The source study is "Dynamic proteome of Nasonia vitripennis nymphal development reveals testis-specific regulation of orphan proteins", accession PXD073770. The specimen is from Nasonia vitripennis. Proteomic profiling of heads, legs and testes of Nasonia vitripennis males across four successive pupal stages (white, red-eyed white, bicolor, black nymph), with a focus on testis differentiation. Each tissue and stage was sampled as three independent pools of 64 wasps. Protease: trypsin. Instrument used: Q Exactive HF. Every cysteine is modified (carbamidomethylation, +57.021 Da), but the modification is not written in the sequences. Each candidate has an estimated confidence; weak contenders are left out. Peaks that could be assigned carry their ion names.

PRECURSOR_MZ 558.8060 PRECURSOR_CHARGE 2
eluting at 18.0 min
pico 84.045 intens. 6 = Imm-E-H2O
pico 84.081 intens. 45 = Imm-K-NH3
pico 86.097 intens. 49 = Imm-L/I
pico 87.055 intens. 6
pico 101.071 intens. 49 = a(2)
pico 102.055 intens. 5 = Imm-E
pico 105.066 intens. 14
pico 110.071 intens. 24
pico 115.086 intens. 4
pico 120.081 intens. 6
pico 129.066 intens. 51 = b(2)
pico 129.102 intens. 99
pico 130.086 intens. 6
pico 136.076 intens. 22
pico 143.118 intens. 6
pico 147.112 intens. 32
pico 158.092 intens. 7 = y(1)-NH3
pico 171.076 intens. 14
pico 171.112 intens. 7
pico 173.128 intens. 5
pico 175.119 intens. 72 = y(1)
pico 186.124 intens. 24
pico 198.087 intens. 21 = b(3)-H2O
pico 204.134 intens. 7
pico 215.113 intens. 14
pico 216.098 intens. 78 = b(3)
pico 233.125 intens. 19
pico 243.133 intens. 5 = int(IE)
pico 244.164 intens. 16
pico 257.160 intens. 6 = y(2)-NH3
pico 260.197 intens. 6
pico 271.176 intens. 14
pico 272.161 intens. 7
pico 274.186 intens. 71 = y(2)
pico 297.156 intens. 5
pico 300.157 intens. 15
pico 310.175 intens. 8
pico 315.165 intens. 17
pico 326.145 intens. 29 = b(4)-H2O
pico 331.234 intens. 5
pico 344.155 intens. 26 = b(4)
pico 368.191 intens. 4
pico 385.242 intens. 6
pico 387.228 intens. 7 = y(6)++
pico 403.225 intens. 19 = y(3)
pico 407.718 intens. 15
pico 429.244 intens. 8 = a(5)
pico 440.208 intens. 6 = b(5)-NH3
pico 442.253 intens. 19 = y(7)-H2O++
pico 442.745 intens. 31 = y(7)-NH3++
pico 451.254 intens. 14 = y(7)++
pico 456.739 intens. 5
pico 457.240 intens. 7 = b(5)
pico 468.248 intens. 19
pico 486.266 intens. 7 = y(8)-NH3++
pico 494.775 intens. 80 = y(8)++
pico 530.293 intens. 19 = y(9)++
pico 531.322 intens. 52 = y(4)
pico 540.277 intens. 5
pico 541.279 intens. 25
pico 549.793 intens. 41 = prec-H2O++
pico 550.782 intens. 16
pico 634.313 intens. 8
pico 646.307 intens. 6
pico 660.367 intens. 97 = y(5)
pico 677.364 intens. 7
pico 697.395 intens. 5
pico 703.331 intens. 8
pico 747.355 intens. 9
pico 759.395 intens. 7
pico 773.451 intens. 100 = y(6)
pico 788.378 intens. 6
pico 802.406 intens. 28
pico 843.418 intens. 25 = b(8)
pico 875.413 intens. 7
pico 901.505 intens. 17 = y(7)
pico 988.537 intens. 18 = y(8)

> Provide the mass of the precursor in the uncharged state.
Computed: 1115.597 Da. Method: (m/z − 1.00728) × 2.

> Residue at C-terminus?
R, arginine.

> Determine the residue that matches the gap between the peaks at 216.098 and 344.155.
A gap of 128.057 fits glutamine (Q), residue mass 128.059.

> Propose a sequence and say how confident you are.
GASQIEKEVR
ID confidence: near certain
Could also be: none

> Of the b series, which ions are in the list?
b2, b3, b4, b5 and b8.

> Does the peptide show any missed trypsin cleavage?
Missed sites: 1, after K7.

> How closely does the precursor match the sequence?
Theoretical m/z 558.8040; mass error +3.5 ppm.